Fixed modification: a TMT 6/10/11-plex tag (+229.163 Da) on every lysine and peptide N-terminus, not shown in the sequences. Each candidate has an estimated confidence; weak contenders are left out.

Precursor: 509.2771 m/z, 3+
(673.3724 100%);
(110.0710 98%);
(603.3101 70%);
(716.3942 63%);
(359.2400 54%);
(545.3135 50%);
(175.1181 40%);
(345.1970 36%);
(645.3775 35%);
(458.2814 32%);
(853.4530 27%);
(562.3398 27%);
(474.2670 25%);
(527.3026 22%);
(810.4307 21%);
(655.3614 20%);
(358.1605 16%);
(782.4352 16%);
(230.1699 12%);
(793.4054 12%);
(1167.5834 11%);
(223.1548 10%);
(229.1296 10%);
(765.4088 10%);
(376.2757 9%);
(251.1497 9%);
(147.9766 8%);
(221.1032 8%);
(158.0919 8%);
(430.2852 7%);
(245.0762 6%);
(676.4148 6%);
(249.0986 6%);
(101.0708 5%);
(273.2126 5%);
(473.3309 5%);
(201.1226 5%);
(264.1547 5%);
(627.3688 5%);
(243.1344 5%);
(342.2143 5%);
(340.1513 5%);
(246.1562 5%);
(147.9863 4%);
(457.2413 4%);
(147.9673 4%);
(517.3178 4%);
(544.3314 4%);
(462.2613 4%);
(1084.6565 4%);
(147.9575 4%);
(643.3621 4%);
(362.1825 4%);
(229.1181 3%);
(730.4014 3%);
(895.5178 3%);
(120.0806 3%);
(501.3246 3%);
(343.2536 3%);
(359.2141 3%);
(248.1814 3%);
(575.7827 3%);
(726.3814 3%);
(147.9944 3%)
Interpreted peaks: y1 +R = 175.1181, y2 +A = 246.1562, y3 +L = 359.2400, y4 +D = 474.2670, y5 +E = 603.3101, y6 +L = 716.3942, y7 +H = 853.4530, b1 +D = 345.1970, b2 +I = 458.2814, b3 +S = 545.3135, b4 +Q = 673.3724, b5 +H = 810.4307, b6²⁺ +L = 462.2613, b8 +ED = 1167.5834, y1-NH3 = 158.0919, y2-NH3 = 229.1296, y3-NH3 = 342.2143, y4-NH3 = 457.2413, b3-H2O = 527.3026, b4-H2O = 655.3614, b5-NH3 = 793.4054, b8-NH3²⁺ = 575.7827, a2 = 430.2852, a3 = 517.3178, a4 = 645.3775, a5 = 782.4352, IS internal = 201.1226, HL-CO internal = 223.1548, DL internal = 229.1181, LE internal = 243.1344, ED internal = 245.0762, HL internal = 251.1497, LED-H2O internal = 340.1513, LED internal = 358.1605, imm(Q) = 101.0708, imm(H) = 110.0710, tag ion = 230.1699
Suggested sequence: DISQHLEDLAR
ID confidence: 99%
Mods: only the fixed ones
Formula: C62[13C]4H109N18[15N]O22
Theoretical neutral mass: 1524.8099 Da
Error: -0.3 ppm
Cleavages seen: 10 of 10
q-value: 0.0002
Order not fixed by the main ion series: none

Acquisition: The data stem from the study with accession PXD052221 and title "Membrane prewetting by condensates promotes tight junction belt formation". Sample source (organism): Canis lupus familiaris. Recorded for this sample: strain: MDCK-II. Proteins were digested with trypsin. MS/MS acquired on Orbitrap Fusion Lumos.